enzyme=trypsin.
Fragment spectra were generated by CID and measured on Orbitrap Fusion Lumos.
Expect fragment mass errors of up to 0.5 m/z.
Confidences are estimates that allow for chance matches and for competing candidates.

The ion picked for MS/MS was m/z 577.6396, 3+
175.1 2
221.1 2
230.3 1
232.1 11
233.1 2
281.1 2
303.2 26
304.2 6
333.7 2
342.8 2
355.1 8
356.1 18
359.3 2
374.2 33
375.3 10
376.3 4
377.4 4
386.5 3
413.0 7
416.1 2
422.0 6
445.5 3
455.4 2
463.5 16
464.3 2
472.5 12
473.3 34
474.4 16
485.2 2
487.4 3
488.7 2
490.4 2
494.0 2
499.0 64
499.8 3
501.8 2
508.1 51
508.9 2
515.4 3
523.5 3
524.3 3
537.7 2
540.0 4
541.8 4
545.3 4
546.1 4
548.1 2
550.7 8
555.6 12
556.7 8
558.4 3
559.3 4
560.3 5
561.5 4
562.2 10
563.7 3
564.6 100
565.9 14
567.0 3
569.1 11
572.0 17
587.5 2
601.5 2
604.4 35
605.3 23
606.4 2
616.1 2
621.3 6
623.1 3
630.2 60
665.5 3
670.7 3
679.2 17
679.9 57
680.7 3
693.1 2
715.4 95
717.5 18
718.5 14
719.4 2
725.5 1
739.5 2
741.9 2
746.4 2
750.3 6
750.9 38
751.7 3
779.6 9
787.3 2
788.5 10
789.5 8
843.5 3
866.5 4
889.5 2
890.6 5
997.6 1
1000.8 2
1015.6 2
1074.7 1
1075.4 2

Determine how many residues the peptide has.
15 residues.

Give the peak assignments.
y2 +GR	232.1
y3 +A	303.2
y4 +A	374.2
y5 +V	473.3
y6 +M	604.4
y7 +L	717.5
y8 +A	788.5
y9 +T	889.5
y9++	445.5
b7++	472.5
b8++ +A	508.1
b9++ +L	564.6
b10++ +M	630.2
b11++ +V	679.2
y12-H2O++	565.9
b7-H2O++	463.5
b8-H2O++	499.0
b9-H2O++	555.6
precursor-H2O+++	572.0
y4 isotope	375.3

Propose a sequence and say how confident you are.
- (tmt)-HSETSATALMVAAGR [almost certain]

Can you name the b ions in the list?
b7, b8, b9, b10 and b11.

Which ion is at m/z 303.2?
The ion at m/z 303.2 is y3, corresponding to the last 3 residues (AGR), charge 1+.

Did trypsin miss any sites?
Missed sites: 0.

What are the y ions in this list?
y2, y3, y4, y5, y6, y7, y8 and y9.